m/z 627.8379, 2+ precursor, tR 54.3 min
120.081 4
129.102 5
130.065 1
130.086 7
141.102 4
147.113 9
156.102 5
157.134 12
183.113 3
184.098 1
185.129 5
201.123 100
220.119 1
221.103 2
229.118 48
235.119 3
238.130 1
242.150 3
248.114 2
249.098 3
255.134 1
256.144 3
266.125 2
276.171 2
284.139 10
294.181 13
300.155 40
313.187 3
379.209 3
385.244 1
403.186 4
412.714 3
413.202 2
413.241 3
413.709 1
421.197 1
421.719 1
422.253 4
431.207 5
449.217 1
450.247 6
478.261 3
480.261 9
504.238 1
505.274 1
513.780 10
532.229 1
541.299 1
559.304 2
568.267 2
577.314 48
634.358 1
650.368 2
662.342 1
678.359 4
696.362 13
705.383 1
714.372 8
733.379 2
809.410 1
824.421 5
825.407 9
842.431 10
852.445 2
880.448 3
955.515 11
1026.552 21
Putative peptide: DIAIQHPWFK, 0.99
Monoisotopic mass: 1253.6557 Da; Mass error: +4.4 ppm; From protein: Alpha-crystallin A chain (CRYAA, P02470); Residues: 2-11; Organism: Bos taurus; Measured neutral mass: 1253.661 Da; Stretches of unproven order: D1-I2
Identified fragments:
Imm-F 120.081
y1-H2O 129.102
y1-NH3 130.086
y1 147.113
int. IA-CO 157.134
int. IA 185.129
a2 201.123
b2 229.118
int. HP 235.119
int. QH-CO 238.130
int. IQ 242.150
int. PW-CO 256.144
int. QH 266.125
y2-H2O 276.171
int. PW 284.139
y2 294.181
b3 300.155
int. AIQ 313.187
int. IQH 379.209
a4 385.244
y6-NH3^2+ 413.202
b4 413.241
int. HPW 421.197
y6^2+ 421.719
int. PWF 431.207
int. AIQH 450.247
y7^2+ 478.261
y3 480.261
y8^2+ 513.780
b5 541.299
y4-H2O 559.304
int. HPWF 568.267
y4 577.314
b6 678.359
y5 714.372
y6-NH3 825.407
y6 842.431
y7 955.515
y8 1026.552

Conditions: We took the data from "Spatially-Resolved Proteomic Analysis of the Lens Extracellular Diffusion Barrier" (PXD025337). Species: Bos taurus. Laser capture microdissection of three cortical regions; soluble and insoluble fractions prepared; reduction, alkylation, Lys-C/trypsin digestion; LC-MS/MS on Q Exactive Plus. The enzyme used for digestion was trypsin. Instrument: Q Exactive Plus; fragmentation: HCD.